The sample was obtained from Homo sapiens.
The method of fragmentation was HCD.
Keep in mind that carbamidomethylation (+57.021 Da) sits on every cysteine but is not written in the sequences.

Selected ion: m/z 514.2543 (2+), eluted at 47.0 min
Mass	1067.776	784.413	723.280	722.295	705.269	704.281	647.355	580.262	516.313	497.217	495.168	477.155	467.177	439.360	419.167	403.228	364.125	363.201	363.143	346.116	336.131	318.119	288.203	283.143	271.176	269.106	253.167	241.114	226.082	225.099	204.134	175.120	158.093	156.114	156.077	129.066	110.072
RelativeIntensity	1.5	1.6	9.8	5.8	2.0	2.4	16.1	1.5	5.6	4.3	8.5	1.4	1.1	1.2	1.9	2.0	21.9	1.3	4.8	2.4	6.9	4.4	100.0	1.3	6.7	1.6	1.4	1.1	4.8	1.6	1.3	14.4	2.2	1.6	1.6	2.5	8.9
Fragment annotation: [(110.072, "immonium H"), (158.093, "y1-NH3"), (175.120, "y1"), (226.082, "b2-H2O"), (269.106, "int(HM)"), (271.176, "y2-NH3"), (288.203, "y2"), (363.143, "b3-H2O"), (364.125, "b3-NH3"), (403.228, "y3"), (495.168, "b4-NH3"), (497.217, "int(N[Deamidated]HML)"), (516.313, "y4"), (647.355, "y5"), (722.295, "b6-H2O"), (723.280, "b6-NH3"), (784.413, "y6")]
Possible identities:
1. QN[Deamidated]HMLDLR (0.98)
PTMs: deamidation on N2
Formula: C42H70N14O14S
Precursor mass error: +2.3 ppm
Share of listed intensity explained: 84%
Bonds covered: 6 of 7
Source protein: Glucokinase regulatory protein (GCKR, Q14397)
Species: Homo sapiens